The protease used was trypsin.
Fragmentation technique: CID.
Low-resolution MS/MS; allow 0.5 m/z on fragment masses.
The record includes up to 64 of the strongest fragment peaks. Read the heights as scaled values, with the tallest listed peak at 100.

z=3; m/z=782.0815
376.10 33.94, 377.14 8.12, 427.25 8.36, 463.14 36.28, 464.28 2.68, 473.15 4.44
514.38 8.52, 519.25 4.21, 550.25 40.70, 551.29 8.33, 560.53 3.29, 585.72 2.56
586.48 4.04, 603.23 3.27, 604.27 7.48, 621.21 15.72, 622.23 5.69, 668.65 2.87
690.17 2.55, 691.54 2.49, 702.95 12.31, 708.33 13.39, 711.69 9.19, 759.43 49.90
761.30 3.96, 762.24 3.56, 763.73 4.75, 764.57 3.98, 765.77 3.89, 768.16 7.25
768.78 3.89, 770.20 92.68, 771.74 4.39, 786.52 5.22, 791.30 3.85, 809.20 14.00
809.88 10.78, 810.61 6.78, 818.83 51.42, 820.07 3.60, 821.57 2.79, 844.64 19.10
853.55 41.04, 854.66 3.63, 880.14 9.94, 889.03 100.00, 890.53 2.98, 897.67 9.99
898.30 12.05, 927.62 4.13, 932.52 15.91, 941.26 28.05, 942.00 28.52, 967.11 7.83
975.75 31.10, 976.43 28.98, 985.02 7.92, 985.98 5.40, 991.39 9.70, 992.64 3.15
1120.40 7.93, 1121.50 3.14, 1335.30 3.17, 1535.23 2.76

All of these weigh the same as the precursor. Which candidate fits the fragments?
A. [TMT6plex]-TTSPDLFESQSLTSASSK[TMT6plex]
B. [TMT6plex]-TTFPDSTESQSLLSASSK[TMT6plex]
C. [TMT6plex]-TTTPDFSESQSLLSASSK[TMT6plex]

Selected: A, [TMT6plex]-TTSPDLFESQSLTSASSK[TMT6plex]. Matches (b and y ions) = 11 for A, 7 for B and 6 for C.

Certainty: secure, 99%
Ions assigned:
  889.03 b15-H2O++
  818.83 b13++
  759.43 b12-H2O++
  853.55 b14-H2O++
  550.25 y3+
  463.14 y2+
  376.10 y1+
  975.75 b17-H2O++
  941.26 b16++
  932.52 b16-H2O++
  621.21 y4+
  809.20 y6+
  708.33 y5+
  702.95 b11-H2O++
  898.30 b15++
  809.88 b13-H2O++
  991.39 b7+
  711.69 b11++
  551.29 y3+ M+1
  377.14 y1+ M+1
  1120.40 b8+
  985.02 b17++
  622.23 y4+ M+1
  519.25 b3+
  791.30 y6-H2O+
  603.23 y4-H2O+
  1121.50 b8+ M+1
  464.28 y2+ M+1